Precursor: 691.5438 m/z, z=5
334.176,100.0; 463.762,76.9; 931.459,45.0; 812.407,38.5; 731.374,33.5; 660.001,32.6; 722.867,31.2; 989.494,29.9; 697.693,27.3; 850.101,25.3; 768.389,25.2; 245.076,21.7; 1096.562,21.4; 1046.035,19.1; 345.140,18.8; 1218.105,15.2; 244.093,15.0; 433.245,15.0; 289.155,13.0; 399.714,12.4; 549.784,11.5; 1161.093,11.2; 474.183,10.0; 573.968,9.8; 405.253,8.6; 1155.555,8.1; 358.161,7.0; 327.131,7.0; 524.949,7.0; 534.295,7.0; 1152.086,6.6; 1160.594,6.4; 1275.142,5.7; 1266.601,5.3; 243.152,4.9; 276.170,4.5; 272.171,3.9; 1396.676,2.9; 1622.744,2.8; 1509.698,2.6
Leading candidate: GYLVTQDELDQTLEEFKAQFGDKPSEGRPR - 99%
Monoisotopic mass: 3452.6848 Da
Precursor error: -0.6 ppm
Share of listed intensity explained: 92%
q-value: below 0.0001
Protein match: DNA-directed RNA polymerases I, II, and III subunit RPABC1 (Polr2e, Q80UW8)
Residues: 25-54
Neutral mass: 3452.683 Da
Order taken from the database: G1-L3, D7-E8, A18-F20, G21-D22, P24-E26, G27-R28, P29-R30
What each peak is: 272.171 (y2); 243.152 (y4(2+)); 399.714 (y7(2+)); 463.762 (y8(2+)); 549.784 (y10(2+)); 722.867 (y13(2+)); 524.949 (y14(3+)); 573.968 (y15(3+)); 989.494 (y17(2+)); 660.001 (y17(3+)); 1046.035 (y18(2+)); 697.693 (y18(3+)); 1096.562 (y19(2+)); 731.374 (y19(3+)); 1160.594 (y20(2+)); 1218.105 (y21(2+)); 812.407 (y21(3+)); 850.101 (y22(3+)); 1396.676 (y24(2+)); 931.459 (y24(3+)); 334.176 (b3); 433.245 (b4); 534.295 (b5); 1152.086 (y20-17(2+)); 405.253 (a4); 244.093 (QD internal); 245.076 (DE internal); 276.170 (FK internal); 327.131 (TQD-18 internal); 345.140 (TQD internal); 358.161 (DEL internal); 474.183 (TQDE internal); 1161.093 (y20(2+) 13C)

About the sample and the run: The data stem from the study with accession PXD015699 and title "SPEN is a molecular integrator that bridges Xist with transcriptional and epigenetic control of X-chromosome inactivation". Organism of origin: Mus musculus. Recorded for this sample: material: nuclear extract; extract: GFP-trap immunoprecipitate. Proteins were digested with trypsin. Measured on Q Exactive HF-X (HCD).